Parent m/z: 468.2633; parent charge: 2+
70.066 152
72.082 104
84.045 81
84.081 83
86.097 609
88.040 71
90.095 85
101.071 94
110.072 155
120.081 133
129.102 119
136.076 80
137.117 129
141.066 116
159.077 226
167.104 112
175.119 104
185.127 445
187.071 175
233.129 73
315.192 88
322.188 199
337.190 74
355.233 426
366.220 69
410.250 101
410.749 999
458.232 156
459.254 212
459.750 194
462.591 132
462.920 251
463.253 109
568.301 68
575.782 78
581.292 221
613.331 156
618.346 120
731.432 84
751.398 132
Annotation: 185.127 = y1 | 355.233 = y3 | 410.749 = y7(2+) | 187.071 = b2 | 581.292 = b5 | 751.398 = b7 | 88.040 = a1 | 159.077 = a2 | 459.254 = parent-18(2+) | 459.750 = parent-17(2+) | 86.097 = imm. L/I
Interpretation: DAIR[Label:13C(6)15N(4)]DGLR[Label:13C(6)15N(4)] (prob. 0.95)
Modified residues: a heavy SILAC label on R4 and a heavy SILAC label on R8 | Precursor error: +2.3 ppm | Explained intensity: 53% | Backbone bonds with an ion: 4 of 7 | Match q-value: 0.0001 | Protein match: Chaperonin containing TCP1 subunit 6 (CCT6, Q9VXQ5) | Location: 391-398 | Protein's organism: Drosophila melanogaster | Order taken from the database: I3-D5, G6-L7

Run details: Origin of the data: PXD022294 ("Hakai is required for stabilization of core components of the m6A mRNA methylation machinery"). Biological source: Drosophila melanogaster. Conditions of this sample: strain: S2R+; material: cells; silac mix: Hakai knockdown (heavy) vs lacZ control knockdown (light), forward. The protease here was trypsin. Instrument: Q Exactive Plus (fragmentation by HCD).